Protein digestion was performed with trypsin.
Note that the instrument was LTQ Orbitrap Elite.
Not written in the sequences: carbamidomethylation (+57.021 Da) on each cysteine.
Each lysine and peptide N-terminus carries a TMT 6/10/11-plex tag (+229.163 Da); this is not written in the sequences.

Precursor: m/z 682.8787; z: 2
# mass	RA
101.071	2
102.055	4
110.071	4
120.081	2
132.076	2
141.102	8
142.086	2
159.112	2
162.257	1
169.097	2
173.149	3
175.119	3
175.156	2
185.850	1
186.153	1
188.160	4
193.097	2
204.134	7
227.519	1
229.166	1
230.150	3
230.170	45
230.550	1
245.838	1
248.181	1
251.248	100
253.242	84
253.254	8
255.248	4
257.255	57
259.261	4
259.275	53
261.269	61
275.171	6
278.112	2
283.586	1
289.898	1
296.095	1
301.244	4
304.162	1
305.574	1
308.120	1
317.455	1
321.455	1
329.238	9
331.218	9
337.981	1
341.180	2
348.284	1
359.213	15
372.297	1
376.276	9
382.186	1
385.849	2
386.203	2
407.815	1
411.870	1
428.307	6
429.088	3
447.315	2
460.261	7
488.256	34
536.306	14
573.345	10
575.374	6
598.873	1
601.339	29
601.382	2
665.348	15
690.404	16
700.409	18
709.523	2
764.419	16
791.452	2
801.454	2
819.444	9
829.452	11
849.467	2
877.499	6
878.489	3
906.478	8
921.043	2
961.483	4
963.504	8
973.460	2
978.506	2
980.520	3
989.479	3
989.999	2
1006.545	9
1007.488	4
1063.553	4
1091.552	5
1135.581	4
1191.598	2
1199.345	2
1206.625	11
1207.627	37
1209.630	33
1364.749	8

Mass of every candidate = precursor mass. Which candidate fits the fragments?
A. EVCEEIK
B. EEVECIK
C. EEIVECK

Result: C, EEIVECK.

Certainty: near certain, 99%
Annotated peaks: 102.06 is Imm-E; 230.17 is cleaved tag; 331.22 is a1; 359.21 is b1; 376.28 is y1; 460.26 is a2; 488.26 is b2; 536.31 is y2; 573.35 is a3; 601.34 is b3; 665.35 is y3; 700.41 is b4; 764.42 is y4; 801.45 is a5; 829.45 is b5; 877.50 is y5; 961.48 is a6; 989.48 is b6; 1006.55 is y6; 1364.75 is precursor